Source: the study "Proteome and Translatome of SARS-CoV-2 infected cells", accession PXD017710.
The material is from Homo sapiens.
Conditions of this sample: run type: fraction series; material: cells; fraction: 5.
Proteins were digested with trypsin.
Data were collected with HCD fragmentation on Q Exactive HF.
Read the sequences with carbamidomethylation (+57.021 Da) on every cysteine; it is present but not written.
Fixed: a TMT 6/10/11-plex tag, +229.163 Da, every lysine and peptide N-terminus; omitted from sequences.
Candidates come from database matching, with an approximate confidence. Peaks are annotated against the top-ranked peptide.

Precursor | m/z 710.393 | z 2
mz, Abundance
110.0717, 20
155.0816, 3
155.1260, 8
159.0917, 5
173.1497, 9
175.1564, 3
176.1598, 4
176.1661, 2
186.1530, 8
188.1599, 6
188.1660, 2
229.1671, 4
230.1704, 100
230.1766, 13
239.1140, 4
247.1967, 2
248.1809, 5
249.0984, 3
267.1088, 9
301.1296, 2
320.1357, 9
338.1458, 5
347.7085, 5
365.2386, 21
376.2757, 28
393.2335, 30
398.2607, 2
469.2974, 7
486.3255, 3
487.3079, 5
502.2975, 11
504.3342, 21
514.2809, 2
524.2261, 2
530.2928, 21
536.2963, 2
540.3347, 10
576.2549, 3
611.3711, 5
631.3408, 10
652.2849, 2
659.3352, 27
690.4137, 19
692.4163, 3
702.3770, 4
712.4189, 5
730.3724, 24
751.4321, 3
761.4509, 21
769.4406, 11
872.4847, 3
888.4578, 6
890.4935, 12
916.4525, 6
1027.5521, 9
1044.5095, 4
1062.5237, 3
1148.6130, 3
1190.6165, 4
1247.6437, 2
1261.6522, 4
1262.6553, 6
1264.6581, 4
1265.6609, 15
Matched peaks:
- y1 +K, 376.2757
- y2 +Q, 504.3342
- y3 +W, 690.4137
- y4 +A, 761.4509
- y5 +E, 890.4935
- y6 +H, 1027.5521
- y6^2, 514.2809
- b1 +Y, 393.2335
- b2 +H, 530.2928
- b3 +E, 659.3352
- b4 +A, 730.3724
- b5 +W, 916.4525
- b6 +Q, 1044.5095
- y2-H2O, 486.3255
- y2-NH3, 487.3079
- y5-H2O, 872.4847
- a1, 365.2386
- a2, 502.2975
- a3, 631.3408
- a4, 702.3770
- a5, 888.4578
- int. HE-CO, 239.1140
- int. HE-H2O, 249.0984
- int. HE, 267.1088
- int. HEA-H2O, 320.1357
- int. HEA, 338.1458
- int. HEAW, 524.2261
- imm(H), 110.0717
- imm(W), 159.0917
- tag ion, 230.1704
Top hit: YHEAWQK
Conf.: confident, 99%
PTMs: only the fixed ones; Formula: C61[13C]8H100N14[15N]2O16; Monoisotopic mass: 1418.7712 Da; Matched intensity: 72%; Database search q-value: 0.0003; Organism: Homo sapiens; Order not fixed by the main ion series: none